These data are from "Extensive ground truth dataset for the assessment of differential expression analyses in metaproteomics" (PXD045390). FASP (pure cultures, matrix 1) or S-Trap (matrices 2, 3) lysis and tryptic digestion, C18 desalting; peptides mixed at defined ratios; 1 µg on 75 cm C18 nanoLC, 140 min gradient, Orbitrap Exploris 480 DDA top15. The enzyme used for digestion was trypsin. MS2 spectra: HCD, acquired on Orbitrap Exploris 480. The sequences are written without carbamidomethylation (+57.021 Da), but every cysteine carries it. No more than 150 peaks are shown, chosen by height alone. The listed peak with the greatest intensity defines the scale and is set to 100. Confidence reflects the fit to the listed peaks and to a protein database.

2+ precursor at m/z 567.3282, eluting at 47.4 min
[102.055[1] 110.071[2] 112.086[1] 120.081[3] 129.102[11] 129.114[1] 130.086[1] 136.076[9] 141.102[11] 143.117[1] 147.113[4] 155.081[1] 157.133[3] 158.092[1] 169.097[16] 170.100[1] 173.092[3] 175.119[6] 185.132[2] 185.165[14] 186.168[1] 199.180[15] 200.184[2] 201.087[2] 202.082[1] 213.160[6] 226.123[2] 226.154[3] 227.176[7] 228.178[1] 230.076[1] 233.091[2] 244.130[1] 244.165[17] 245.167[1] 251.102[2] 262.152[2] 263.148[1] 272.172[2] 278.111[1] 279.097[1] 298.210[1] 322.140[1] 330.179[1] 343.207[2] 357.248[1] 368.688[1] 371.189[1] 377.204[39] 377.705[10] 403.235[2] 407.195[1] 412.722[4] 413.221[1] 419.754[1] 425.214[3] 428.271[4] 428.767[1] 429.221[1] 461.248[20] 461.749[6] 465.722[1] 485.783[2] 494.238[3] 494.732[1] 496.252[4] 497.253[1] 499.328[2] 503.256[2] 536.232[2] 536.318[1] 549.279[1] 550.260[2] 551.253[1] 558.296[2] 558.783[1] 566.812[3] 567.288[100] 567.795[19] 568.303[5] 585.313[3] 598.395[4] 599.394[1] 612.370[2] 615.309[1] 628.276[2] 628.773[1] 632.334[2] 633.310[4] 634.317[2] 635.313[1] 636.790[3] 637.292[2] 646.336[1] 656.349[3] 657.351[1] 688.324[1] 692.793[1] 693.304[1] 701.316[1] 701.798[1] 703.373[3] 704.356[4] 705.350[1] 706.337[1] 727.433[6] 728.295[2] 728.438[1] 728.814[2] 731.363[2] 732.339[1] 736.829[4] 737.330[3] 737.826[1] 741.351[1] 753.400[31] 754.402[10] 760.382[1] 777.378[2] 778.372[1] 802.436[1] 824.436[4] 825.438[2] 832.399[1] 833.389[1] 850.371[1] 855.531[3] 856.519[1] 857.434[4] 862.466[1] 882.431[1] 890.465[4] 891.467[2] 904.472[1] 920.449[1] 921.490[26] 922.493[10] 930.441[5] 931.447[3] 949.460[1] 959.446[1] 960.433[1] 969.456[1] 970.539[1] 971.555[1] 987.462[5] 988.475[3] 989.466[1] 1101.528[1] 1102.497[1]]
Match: IVPAPANQAPR (0.99)
Modifications: none
Formula: C50H84N16O14
Calculated monoisotopic mass: 1132.6353 Da
Share of listed intensity explained: 33%
Bonds covered: 8 of 10
Measured neutral mass: 1132.642 Da
Assigned peaks: 112.086 = imm R-NH3; 129.114 = imm R; 158.092 = y1-NH3; 175.119 = y1; 185.165 = a2; 186.168 = a2 13C; 213.160 = b2; 272.172 = y2; 343.207 = y3; 368.688 = y7-NH3++; 377.204 = y7++; 377.705 = y7++ 13C; 412.722 = y8++; 413.221 = y8++ 13C; 461.248 = y9++; 461.749 = y9++ 13C; 585.313 = y5; 656.349 = y6; 657.351 = y6 13C; 753.400 = y7; 754.402 = y7 13C; 824.436 = y8; 825.438 = y8 13C; 904.472 = y9-NH3; 921.490 = y9; 922.493 = y9 13C
Probable second peptide in the scan: YDKEVAALPK, charge 2, m/z 567.31; its peaks: 147.113 = y1; 244.165 = y2; 279.097 = b2; 357.248 = y3; 407.195 = b3; 536.232 = b4; 598.395 = y6; 706.337 = b6; 727.433 = y7; 777.378 = b7; 855.531 = y8; 890.465 = b8